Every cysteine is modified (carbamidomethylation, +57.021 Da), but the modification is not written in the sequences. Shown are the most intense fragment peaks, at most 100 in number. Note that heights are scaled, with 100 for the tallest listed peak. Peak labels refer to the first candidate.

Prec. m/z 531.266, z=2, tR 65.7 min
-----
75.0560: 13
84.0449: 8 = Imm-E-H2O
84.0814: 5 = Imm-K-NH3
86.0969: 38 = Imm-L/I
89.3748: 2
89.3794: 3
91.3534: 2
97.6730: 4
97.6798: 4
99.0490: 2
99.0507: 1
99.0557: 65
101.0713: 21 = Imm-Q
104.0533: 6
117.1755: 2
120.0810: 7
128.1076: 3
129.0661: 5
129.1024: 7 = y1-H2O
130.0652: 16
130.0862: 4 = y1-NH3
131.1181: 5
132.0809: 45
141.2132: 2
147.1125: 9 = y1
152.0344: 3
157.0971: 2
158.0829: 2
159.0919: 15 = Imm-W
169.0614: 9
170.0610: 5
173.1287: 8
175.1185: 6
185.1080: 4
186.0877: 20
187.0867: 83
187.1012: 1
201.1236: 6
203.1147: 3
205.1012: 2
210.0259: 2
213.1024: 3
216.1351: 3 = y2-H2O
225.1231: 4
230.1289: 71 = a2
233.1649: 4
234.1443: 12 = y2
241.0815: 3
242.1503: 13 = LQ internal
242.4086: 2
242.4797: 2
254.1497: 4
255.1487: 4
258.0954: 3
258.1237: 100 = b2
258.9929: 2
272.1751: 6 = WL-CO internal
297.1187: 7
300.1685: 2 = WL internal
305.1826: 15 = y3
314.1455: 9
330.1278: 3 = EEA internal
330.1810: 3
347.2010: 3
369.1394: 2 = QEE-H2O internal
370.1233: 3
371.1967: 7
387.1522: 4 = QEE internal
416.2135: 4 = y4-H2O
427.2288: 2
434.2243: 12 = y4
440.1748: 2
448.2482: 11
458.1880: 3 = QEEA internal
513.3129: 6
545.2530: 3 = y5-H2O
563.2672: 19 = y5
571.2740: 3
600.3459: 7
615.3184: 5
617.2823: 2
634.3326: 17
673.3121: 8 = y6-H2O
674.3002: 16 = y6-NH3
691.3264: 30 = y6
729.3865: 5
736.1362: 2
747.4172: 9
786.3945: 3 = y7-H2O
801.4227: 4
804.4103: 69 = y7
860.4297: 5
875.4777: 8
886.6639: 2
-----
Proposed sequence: AWLQEEASK
Est. probability: 99%
Runners-up: n/a
PTMs: none
Share of listed intensity explained: 50%
Backbone bonds with an ion: 7 of 8
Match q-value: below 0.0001
Protein: Uncharacterized protein (LtaPh_3032500, A0A640KPI4)
Location: 248-256
Organism: Leishmania tarentolae
Observed mass: 1060.517 Da
Probable second peptide in the scan: GQQLWTATR/2 at m/z 530.78, with y1 175.1185, b2 186.0877, b3 314.1455, y3 347.2010, b4 427.2288, y4 448.2482, y5 634.3326, y6 747.4172, y7 875.4777

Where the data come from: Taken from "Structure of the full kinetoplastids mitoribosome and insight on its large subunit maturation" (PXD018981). The study's record names Leishmania tarentolae and Trypanosoma cruzi cruzi. The digestion used trypsin. The spectra come from Q Exactive, and fragmentation was by HCD.